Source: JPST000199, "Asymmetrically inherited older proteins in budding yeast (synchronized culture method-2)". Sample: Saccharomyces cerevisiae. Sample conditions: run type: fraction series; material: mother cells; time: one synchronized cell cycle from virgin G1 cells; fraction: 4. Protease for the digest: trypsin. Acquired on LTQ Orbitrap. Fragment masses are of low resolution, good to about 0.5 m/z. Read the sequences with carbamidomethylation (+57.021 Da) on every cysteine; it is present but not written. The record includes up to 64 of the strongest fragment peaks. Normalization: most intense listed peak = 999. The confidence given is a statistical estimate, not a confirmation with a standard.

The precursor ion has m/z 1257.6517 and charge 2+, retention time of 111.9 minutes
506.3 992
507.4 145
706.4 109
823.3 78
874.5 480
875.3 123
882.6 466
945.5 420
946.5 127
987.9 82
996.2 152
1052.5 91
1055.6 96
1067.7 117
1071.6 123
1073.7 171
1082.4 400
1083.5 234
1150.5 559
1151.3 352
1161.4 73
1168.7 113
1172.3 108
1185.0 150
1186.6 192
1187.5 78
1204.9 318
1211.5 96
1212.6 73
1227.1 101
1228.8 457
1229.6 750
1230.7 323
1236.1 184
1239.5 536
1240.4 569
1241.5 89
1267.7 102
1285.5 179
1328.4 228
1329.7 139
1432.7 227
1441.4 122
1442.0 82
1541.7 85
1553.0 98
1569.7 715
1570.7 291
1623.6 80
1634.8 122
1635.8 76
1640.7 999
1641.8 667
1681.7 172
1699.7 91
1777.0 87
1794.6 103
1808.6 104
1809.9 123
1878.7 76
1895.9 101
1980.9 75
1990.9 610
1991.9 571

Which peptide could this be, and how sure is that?
- ITPVEFEEQLVFHAPASIPFDK [0.99]

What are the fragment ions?
506.3 (y4), 706.4 (y6), 874.5 (y8), 1082.4 (y10), 1229.6 (y11), 1328.4 (y12), 1442.0 (y13), 987.9 (y17++), 1052.5 (y18++), 1150.5 (y20++), 1073.7 (b9), 1186.6 (b10), 1285.5 (b11), 1432.7 (b12), 1640.7 (b14), 1895.9 (b17), 1211.5 (y11-H2O), 1809.9 (y16-H2O), 1055.6 (b9-H2O), 1168.7 (b10-H2O), 1267.7 (b11-H2O), 1878.7 (b17-NH3), 1990.9 (b18-H2O), 1980.9 (a18), 945.5 (y9 or b8), 1569.7 (y14 or b13), 507.4 (y4 isotope), 875.3 (y8 isotope), 1083.5 (y10 isotope), 1187.5 (b10 isotope), 1230.7 (y11 isotope), 1641.8 (b14 isotope), 1991.9 (b18-H2O isotope)

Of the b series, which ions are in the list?
b9, b10, b11, b12, b14 and b17.

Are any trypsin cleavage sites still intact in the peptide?
There are none.

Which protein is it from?
Pyruvate dehydrogenase complex protein X component, mitochondrial (PDX1, P16451), residues 259 to 280.

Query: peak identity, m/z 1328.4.
Peak at m/z 1328.4, assigned y12: the last 12 residues (VFHAPASIPFDK), charge 1+.